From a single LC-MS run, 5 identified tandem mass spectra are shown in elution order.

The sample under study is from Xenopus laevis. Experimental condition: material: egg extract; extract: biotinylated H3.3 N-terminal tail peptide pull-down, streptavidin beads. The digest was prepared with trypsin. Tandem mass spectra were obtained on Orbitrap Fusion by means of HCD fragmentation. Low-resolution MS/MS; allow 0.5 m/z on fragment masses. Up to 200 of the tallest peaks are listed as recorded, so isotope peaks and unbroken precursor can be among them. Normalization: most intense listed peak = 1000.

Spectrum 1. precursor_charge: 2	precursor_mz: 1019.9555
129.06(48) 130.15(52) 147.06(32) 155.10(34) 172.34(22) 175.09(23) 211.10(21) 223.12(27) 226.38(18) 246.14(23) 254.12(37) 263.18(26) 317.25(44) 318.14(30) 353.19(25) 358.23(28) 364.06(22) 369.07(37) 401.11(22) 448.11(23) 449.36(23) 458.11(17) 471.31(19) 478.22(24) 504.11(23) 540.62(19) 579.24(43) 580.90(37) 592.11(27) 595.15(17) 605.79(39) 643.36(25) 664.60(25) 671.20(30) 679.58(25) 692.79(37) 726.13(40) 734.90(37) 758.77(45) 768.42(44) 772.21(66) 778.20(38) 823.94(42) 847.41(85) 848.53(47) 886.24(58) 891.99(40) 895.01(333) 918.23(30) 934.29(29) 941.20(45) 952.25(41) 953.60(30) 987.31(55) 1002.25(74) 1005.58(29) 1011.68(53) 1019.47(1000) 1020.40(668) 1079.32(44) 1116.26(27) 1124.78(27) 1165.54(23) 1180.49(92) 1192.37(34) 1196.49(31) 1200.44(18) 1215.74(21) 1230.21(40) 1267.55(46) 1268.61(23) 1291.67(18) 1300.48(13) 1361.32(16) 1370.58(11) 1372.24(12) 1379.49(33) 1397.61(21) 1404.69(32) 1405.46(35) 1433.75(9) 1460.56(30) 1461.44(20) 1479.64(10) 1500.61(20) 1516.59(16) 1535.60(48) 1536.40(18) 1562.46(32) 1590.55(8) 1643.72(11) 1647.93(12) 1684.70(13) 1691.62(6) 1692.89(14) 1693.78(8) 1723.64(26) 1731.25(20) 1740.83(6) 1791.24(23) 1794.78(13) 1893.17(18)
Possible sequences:
1) SYPGVMHSTNQEEMMAVK (99%)
Peak labels:
* 129.06 = y1-H2O
* 147.06 = y1
* 223.12 = a2
* 246.14 = y2
* 317.25 = y3
* 448.11 = y4
* 504.11 = b5
* 579.24 = y5
* 768.42 = y13^2
* 772.21 = b7
* 895.01 = y16^2
* 1079.32 = y9
* 1180.49 = y10
* 1267.55 = y11
* 1268.61 = y11 M+1
* 1404.69 = y12
* 1460.56 = b13
* 1461.44 = b13 M+1
* 1535.60 = y13
* 1536.40 = y13 M+1
* 1691.62 = y15

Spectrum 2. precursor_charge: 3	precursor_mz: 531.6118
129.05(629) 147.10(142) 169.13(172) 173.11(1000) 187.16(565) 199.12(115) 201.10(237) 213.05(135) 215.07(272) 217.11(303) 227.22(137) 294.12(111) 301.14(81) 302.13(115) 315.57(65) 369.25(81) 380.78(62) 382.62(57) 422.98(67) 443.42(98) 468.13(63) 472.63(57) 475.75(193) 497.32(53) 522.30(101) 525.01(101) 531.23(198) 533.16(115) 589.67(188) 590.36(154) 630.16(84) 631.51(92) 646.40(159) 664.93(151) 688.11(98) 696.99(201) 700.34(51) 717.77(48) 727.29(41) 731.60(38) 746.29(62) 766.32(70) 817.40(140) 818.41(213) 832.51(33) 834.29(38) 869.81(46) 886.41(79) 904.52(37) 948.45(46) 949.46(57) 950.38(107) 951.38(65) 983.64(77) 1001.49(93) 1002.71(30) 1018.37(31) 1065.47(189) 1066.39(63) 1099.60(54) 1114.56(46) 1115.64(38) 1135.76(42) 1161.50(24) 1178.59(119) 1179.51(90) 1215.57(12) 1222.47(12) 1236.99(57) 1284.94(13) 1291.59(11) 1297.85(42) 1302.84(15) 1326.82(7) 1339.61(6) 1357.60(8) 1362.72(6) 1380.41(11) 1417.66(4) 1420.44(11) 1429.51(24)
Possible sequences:
1) SLTLLDGENKVEM[Oxidation]K (99%)
Peak labels:
* 129.05 = y1-H2O
* 147.10 = y1
* 173.11 = a2
* 201.10 = b2
* 294.12 = y2
* 302.13 = b3
* 382.62 = y6^2
* 475.75 = y8^2
* 522.30 = y4
* 589.67 = y10^2
* 646.40 = y11^2
* 696.99 = y12^2
* 700.34 = b7
* 746.29 = y6-H2O
* 950.38 = y8
* 951.38 = y8 M+1
* 1065.47 = y9
* 1066.39 = y9 M+1
* 1161.50 = y10-NH3
* 1178.59 = y10
* 1179.51 = y10 M+1
* 1291.59 = y11

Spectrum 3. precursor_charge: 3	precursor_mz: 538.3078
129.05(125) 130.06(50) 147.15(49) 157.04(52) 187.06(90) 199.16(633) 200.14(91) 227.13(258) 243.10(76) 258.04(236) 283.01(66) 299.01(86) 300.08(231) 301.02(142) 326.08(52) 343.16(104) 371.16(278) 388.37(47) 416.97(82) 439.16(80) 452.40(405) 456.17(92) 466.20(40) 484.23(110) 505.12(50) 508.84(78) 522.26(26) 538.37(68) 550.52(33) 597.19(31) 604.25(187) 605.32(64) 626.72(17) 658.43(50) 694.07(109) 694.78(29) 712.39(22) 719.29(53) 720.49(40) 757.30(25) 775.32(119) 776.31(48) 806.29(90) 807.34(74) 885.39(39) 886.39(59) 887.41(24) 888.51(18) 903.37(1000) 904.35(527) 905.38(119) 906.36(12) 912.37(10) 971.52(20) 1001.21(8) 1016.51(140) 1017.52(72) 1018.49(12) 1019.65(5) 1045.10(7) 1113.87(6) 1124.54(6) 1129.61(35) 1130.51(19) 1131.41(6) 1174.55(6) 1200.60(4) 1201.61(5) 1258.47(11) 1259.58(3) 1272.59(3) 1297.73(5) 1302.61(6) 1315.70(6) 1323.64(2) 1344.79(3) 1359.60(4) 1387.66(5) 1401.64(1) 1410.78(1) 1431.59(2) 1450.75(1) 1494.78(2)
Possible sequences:
1) LLAGELLPSDGMIRK (99%)
Peak labels:
* 129.05 = y1-H2O
* 147.15 = y1
* 199.16 = a2
* 227.13 = b2
* 452.40 = y8^2
* 456.17 = a5
* 466.20 = b5-H2O
* 484.23 = b5
* 508.84 = y9^2
* 597.19 = b6
* 604.25 = y5
* 605.32 = y5 M+1
* 658.43 = y12^2
* 694.07 = y13^2
* 719.29 = y6
* 806.29 = y7
* 885.39 = y8-H2O
* 886.39 = y8-NH3
* 887.41 = y8-NH3 M+1
* 903.37 = y8
* 904.35 = y8 M+1
* 1016.51 = y9
* 1017.52 = y9 M+1
* 1129.61 = y10
* 1130.51 = y10 M+1

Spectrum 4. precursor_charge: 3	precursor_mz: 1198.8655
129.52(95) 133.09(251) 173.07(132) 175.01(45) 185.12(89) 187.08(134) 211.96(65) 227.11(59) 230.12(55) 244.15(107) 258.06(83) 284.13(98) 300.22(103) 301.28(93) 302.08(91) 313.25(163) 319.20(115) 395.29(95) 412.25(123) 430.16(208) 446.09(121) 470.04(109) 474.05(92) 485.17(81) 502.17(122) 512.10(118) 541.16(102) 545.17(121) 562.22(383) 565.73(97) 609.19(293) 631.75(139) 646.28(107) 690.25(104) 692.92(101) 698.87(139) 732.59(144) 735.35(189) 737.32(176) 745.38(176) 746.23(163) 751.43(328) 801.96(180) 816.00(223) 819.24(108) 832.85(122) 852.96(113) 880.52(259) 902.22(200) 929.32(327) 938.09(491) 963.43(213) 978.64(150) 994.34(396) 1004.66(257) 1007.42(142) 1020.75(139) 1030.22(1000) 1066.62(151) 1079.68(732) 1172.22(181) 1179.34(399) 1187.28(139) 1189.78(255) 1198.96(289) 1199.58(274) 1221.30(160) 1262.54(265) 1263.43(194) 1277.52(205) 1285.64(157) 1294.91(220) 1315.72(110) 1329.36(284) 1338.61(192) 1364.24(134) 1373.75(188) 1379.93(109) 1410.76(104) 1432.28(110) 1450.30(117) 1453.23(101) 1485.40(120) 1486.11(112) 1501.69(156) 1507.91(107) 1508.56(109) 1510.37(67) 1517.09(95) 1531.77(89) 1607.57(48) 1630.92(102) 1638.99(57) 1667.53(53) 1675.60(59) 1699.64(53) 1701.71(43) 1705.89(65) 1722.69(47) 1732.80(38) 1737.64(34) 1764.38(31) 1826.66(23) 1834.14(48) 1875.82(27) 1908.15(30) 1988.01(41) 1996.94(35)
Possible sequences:
1) KDDLHPGQLEEPAAEEDLAVEATESTEQAGDGEN (99%)
Peak labels:
* 133.09 = y1
* 227.11 = b2-NH3
* 244.15 = b2
* 319.20 = y3
* 545.17 = y6-NH3
* 562.22 = y6
* 609.19 = b5
* 631.75 = b11^2
* 690.25 = y7
* 735.35 = a7
* 745.38 = b7-H2O
* 751.43 = b14^2
* 816.00 = b15^2
* 819.24 = y8
* 880.52 = b16^2
* 929.32 = b17-H2O^2 or b17-NH3^2
* 938.09 = b17^2
* 994.34 = b18^2
* 1004.66 = b9
* 1007.42 = y10
* 1030.22 = b19^2
* 1079.68 = b20^2
* 1179.34 = b22^2
* 1221.30 = b23-H2O^2
* 1262.54 = b11
* 1263.43 = b11 M+1
* 1285.64 = b24-H2O^2
* 1294.91 = b24^2
* 1329.36 = b25-H2O^2
* 1338.61 = b25^2
* 1453.23 = b27^2
* 1501.69 = b14
* 1517.09 = b28^2
* 1607.57 = y16
* 1630.92 = b15
* 1638.99 = b31^2
* 1722.69 = b33-H2O^2
* 1988.01 = b18

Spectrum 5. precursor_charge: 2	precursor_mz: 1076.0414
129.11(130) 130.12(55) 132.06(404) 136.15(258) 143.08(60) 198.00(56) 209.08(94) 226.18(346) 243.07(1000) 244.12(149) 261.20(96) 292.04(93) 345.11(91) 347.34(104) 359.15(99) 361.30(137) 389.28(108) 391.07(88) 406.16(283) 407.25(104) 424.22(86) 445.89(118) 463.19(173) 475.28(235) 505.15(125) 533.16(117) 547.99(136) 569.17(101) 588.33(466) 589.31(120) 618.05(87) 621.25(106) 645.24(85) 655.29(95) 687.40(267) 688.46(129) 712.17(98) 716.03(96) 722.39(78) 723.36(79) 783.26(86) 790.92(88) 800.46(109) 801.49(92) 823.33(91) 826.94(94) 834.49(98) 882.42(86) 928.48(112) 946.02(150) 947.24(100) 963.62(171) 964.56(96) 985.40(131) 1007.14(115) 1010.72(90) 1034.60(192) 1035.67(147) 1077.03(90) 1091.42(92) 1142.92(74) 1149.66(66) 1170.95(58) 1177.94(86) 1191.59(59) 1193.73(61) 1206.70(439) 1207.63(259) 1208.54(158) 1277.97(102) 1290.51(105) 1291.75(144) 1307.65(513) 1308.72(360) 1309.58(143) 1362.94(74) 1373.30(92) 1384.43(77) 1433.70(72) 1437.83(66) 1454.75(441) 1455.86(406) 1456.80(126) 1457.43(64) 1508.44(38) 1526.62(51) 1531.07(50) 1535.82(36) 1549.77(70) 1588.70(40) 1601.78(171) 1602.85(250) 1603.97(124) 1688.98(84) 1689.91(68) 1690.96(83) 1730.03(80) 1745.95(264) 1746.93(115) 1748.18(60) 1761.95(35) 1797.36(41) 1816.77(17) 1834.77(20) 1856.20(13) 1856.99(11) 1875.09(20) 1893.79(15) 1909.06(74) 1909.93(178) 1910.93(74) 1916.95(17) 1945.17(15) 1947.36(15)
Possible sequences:
1) NQYGSFFTGDAYLVLNTIK (99%)
Peak labels:
* 129.11 = y1-H2O
* 136.15 = immonium Y
* 226.18 = b2-NH3
* 243.07 = b2
* 361.30 = y3
* 406.16 = b3
* 407.25 = b3 M+1
* 463.19 = b4
* 475.28 = y4
* 533.16 = b5-NH3
* 588.33 = y5
* 589.31 = y5 M+1
* 687.40 = y6
* 688.46 = y6 M+1
* 800.46 = y7
* 928.48 = b8-NH3
* 963.62 = y8
* 964.56 = y8 M+1
* 985.40 = b9-NH3
* 1034.60 = y9
* 1035.67 = y9 M+1
* 1149.66 = y10
* 1206.70 = y11
* 1207.63 = y11 M+1
* 1307.65 = y12
* 1308.72 = y12 M+1
* 1437.83 = y13-NH3
* 1454.75 = y13
* 1455.86 = y13 M+1
* 1535.82 = a14
* 1601.78 = y14
* 1688.98 = y15
* 1689.91 = y15 M+1
* 1745.95 = y16
* 1746.93 = y16 M+1
* 1909.06 = y17